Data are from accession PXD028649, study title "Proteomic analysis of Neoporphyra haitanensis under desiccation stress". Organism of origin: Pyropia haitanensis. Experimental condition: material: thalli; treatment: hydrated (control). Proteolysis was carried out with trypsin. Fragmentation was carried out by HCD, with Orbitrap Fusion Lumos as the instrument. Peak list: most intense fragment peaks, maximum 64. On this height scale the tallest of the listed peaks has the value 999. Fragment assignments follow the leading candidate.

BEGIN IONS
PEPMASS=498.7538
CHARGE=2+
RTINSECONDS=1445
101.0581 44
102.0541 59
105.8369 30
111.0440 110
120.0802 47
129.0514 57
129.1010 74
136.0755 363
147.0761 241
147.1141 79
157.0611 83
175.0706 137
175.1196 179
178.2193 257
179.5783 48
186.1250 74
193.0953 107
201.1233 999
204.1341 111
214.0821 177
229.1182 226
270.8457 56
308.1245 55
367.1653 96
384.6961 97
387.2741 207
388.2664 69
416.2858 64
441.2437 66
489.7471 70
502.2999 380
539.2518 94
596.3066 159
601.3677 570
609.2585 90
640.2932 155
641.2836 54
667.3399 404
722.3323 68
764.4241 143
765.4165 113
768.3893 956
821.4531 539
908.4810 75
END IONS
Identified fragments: [(147.1141, "y1 +K"), (204.1341, "y2 +G"), (596.3066, "y6"), (667.3399, "y7 +A"), (768.3893, "y8 +T"), (384.6961, "y8++"), (441.2437, "y9++ +L"), (229.1182, "b2 +DL"), (609.2585, "b6"), (722.3323, "b7 +L"), (129.1010, "y1-H2O"), (186.1250, "y2-H2O"), (201.1233, "a2"), (489.7471, "precursor-H2O++")]
Possible identities: {"DLTAADLAGK, carrying a sodium ion in place of a proton (+21.982 Da) at an undetermined site": "fairly high"}